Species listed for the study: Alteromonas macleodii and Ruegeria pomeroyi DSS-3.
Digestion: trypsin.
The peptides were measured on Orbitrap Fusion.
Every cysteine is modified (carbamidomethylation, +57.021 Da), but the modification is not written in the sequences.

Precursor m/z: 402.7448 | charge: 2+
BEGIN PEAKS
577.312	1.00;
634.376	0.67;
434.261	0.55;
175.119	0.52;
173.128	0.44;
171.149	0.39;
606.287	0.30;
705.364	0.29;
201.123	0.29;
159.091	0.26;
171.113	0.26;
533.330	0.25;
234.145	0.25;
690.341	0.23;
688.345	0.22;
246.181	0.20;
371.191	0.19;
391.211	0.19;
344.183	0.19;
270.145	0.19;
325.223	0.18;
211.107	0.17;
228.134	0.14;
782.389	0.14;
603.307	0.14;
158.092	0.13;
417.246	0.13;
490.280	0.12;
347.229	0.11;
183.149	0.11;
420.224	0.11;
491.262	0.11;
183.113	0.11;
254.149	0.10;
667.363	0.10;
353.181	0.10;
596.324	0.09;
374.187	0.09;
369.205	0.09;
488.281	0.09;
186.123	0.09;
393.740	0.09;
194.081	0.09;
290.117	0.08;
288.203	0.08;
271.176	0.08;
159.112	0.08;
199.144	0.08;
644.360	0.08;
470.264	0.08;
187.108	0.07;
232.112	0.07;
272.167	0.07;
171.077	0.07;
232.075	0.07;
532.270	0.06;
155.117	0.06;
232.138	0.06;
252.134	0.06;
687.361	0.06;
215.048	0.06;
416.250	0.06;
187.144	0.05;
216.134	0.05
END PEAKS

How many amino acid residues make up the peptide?
Length: 8 residues.

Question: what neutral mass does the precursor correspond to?
Computed: 803.475 Da. Method: (m/z − 1.00728) × 2.

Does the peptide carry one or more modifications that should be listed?
The answer is no.

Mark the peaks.
171.11 b2+, 246.18 y2+, 254.15 b3-H2O+, 347.23 y3+, 393.74 prec-H2O++, 416.25 y4-H2O+, 434.26 y4+, 533.33 y5+, 634.38 y6+

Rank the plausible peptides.
GLTVSTVK
Estimated probability: 99%